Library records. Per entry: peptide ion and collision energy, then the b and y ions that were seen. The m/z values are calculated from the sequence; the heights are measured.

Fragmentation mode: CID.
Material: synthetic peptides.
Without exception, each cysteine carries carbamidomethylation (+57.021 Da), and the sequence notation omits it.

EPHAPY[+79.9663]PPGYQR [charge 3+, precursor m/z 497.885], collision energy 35
```
1) (175.119 2.00) [y1]
2) (227.103 1.00) [b2]
3) (303.178 5.00) [y2]
4) (310.661 5.00) [y5++]
5) (359.188 100.00) [y6++]
6) (388.144 2.00) [b6++]
7) (436.671 11.00) [b7++]
8) (466.241 16.00) [y3]
9) (480.702 17.00) [y7++]
10) (513.708 2.00) [b9++]
11) (523.262 15.00) [y4]
12) (529.229 1.00) [y8++]
13) (595.239 1.00) [b10++]
14) (620.315 64.01) [y5]
15) (633.277 2.00) [y10++]
16) (659.269 2.00) [b11++]
17) (681.803 1.00) [y11++]
18) (717.368 6.00) [y6]
19) (775.281 5.00) [b6]
```

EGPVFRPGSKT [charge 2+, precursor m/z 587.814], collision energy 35
```
1) (248.160 4.00) [y2]
2) (284.124 3.00) [b3]
3) (335.193 2.00) [y3]
4) (343.685 2.00) [b6++]
5) (383.193 5.00) [b4]
6) (392.214 1.00) [y4]
7) (396.722 5.00) [y7++]
8) (446.256 3.00) [y8++]
9) (464.238 9.00) [b9++]
10) (489.267 42.99) [y5]
11) (494.782 100.00) [y9++]
12) (523.293 77.00) [y10++]
13) (528.285 64.99) [b10++]
14) (530.261 9.00) [b5]
15) (645.368 45.00) [y6]
16) (686.362 35.01) [b6]
17) (792.436 70.02) [y7]
18) (840.436 3.00) [b8]
19) (891.505 10.00) [y8]
20) (927.468 7.00) [b9]
21) (988.557 4.00) [y9]
22) (1055.563 5.00) [b10]
```

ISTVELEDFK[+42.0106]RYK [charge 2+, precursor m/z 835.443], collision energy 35
```
1) (302.171 3.00) [b3]
2) (310.176 6.00) [y2]
3) (401.239 13.00) [b4]
4) (449.743 5.00) [y6++]
5) (466.277 23.00) [y3]
6) (514.264 7.00) [y7++]
7) (530.282 18.99) [b5]
8) (570.806 12.00) [y8++]
9) (602.808 3.00) [b10++]
10) (635.327 17.00) [y9++]
11) (636.383 27.00) [y4]
12) (643.366 11.00) [b6]
13) (680.859 58.98) [b11++]
14) (684.862 30.00) [y10++]
15) (735.385 38.99) [y11++]
16) (762.391 14.00) [b12++]
17) (772.409 9.00) [b7]
18) (778.901 83.01) [y12++]
19) (783.451 100.00) [y5]
20) (887.436 18.01) [b8]
21) (898.478 48.00) [y6]
22) (1027.521 66.99) [y7]
23) (1034.504 6.00) [b9]
24) (1140.605 81.98) [y8]
25) (1204.610 4.00) [b10]
26) (1269.647 52.00) [y9]
27) (1360.711 26.00) [b11]
28) (1368.716 11.00) [y10]
29) (1469.763 2.00) [y11]
30) (1523.774 20.00) [b12]
```

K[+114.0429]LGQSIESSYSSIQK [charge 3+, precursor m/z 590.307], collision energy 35
```
1) (275.171 7.00) [y2]
2) (314.674 4.00) [b5++]
3) (356.229 13.00) [b2]
4) (363.195 18.99) [y6++]
5) (371.216 28.00) [b6++]
6) (388.255 10.00) [y3]
7) (406.711 10.00) [y7++]
8) (413.251 11.00) [b3]
9) (435.738 26.00) [b7++]
10) (450.227 35.01) [y8++]
11) (475.287 58.98) [y4]
12) (479.254 25.00) [b8++]
13) (514.748 29.00) [y9++]
14) (522.770 60.99) [b9++]
15) (541.309 13.00) [b4]
16) (562.320 100.00) [y5]
17) (571.290 9.00) [y10++]
18) (604.301 13.00) [b10++]
19) (614.806 3.00) [y11++]
20) (628.341 23.00) [b5]
21) (647.817 56.01) [b11++]
22) (678.836 6.00) [y12++]
23) (691.333 8.00) [b12++]
24) (707.346 14.00) [y13++]
25) (725.383 77.98) [y6]
26) (741.425 40.99) [b6]
27) (747.875 4.00) [b13++]
28) (763.888 5.00) [y14++]
29) (811.905 16.00) [b14++]
30) (812.415 93.99) [y7]
31) (870.468 22.00) [b7]
32) (899.447 39.99) [y8]
33) (957.500 3.00) [b8]
34) (1028.490 22.00) [y9]
35) (1044.532 2.00) [b9]
```